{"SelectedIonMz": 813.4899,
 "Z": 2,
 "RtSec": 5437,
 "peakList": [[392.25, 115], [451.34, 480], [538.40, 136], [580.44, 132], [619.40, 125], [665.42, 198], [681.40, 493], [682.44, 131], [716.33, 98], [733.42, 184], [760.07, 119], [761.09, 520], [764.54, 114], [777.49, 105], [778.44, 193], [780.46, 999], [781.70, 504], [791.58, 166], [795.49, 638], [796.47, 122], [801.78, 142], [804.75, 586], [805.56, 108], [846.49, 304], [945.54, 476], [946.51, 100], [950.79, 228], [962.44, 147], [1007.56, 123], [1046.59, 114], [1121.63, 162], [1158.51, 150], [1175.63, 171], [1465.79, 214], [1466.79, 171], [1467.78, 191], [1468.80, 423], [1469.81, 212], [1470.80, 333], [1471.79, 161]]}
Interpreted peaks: {"451.34": "y1", "580.44": "y2", "681.40": "y3", "780.46": "y4", "1007.56": "y6", "1121.63": "y7", "392.25": "b1", "619.40": "b3", "733.42": "b4", "846.49": "b5", "945.54": "b6", "1046.59": "b7", "1175.63": "b8", "716.33": "b4-NH3", "804.75": "parent-H2O++", "682.44": "y3 M+1", "946.51": "b6 M+1"}
Top hit: [+304.2071]-SINNLVTEK[+304.2071] (prob. 99%)
Elemental formula: C59[13C]14H126N14[15N]4O22 | Monoisotopic mass: 1624.9645 Da | Precursor error: +0.4 ppm | Bonds covered: 8 of 8 | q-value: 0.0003 | Species: Homo sapiens | Precursor neutral mass: 1624.965 Da

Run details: Taxon: Homo sapiens. Conditions of this sample: strain: HEK293; material: streptavidin pulldown of cell lysate; extract: biotinylated proteins (BASU proximity labelling, streptavidin enrichment); mixed conditions: ZIKV sfRNA-BoxB or control RNA motif, Zika virus or mock infection. The proteins had been digested by trypsin. Instrument: Q Exactive HF; fragmentation: CID. Low-resolution MS/MS; allow 0.5 m/z on fragment masses.